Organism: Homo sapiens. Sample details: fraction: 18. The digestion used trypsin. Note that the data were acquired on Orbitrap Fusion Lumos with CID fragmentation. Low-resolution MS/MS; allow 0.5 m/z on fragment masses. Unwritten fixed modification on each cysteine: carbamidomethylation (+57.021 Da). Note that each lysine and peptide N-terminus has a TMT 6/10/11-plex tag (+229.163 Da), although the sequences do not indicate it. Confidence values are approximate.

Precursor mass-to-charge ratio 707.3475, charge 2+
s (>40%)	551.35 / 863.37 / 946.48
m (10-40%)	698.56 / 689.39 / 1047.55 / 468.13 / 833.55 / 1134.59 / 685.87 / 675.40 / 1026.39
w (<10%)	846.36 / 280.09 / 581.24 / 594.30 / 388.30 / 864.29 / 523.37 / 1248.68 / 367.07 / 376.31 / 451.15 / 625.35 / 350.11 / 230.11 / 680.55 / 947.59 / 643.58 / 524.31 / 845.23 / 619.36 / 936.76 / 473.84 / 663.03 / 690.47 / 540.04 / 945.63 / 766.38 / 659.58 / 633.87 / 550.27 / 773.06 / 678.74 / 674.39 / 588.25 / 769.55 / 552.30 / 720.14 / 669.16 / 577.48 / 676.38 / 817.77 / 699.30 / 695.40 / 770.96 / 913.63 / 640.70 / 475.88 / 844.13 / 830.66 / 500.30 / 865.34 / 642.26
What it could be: {"SAYPGQITSNM[+15.9949]": "99%"}
PTMs: oxidation on M11
Chemical formula: C57[13C]4H97N14[15N]O21S
Calculated mass: 1412.6809 Da
Precursor error: -0.3 ppm
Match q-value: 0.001
Protein match: Serine protease 1 (PRSS1, P00760)
Location: 173-183
Taxon: Bos taurus
Cleavage: one end was not made by the enzyme
Fragment annotation: 280.09 y2, 350.11 y3-NH3, 367.07 y3, 388.30 b2, 451.15 y4-NH3, 468.13 y4, 523.37 a3, 551.35 b3, 552.30 b3 13C, 581.24 y5, 698.56 prec-H2O²⁺, 766.38 y7, 833.55 b6, 846.36 y8-NH3, 863.37 y8, 864.29 y8 13C, 946.48 b7, 947.59 b7 13C, 1026.39 y9, 1047.55 b8, 1134.59 b9, 1248.68 b10